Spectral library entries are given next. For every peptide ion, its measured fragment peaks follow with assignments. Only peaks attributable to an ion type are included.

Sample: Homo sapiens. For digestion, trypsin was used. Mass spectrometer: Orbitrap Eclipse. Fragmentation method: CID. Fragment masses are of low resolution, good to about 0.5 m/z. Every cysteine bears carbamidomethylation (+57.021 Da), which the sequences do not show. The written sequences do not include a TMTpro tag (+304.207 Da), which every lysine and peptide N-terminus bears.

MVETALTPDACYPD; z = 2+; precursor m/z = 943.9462
394.1 7 y3
664.4 8 b3
748.4 7 b4-17
765.4 8 b4
818.5 9 b5-18
836.5 27 b5
837.3 100 y7
838.3 41 y7 isotope
949.6 7 b6
1050.5 99 b7
1333.7 9 b10
1493.7 13 b11
1494.8 10 b11 isotope
1656.8 36 b12
1657.8 33 b12 isotope
Probability: 99%

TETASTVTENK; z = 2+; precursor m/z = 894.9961
406.3 7 b1
451.3 13 y1
452.3 3 y1 isotope
535.2 14 b2
548.3 18 y2-17
549.3 4 y2-17 isotope
565.3 26 y2
566.3 4 y2 isotope
636.3 13 b3
676.3 4 y3-18
689.3 4 b4-18
694.3 16 y3
695.4 4 y3 isotope
707.3 21 b4
708.3 5 b4 isotope
766.4 5 a5
776.3 5 b5-18
777.4 8 y4-18
794.3 18 b5
795.4 51 y4
796.4 10 y4 isotope
867.4 11 a6
876.4 13 y5-18
877.3 100 b6-18
878.3 60 b6-18 isotope
886.1 20 p-18(2+)
976.5 23 b7-18
994.5 21 b7
995.5 18 y6
996.5 4 y6 isotope
1077.5 4 b8-18
1082.5 20 y7
1083.5 5 y7 isotope
1095.5 13 b8
1096.4 3 b8 isotope
1153.5 16 y8
1154.5 4 y8 isotope
1206.5 7 b9-18
1207.5 4 b9-18 isotope
1224.5 21 b9
1225.6 6 b9 isotope
1254.6 14 y9
1255.5 6 y9 isotope
1338.5 15 b10
1339.5 10 b10 isotope
1383.6 11 y10
1384.7 5 y10 isotope
Probability: 99%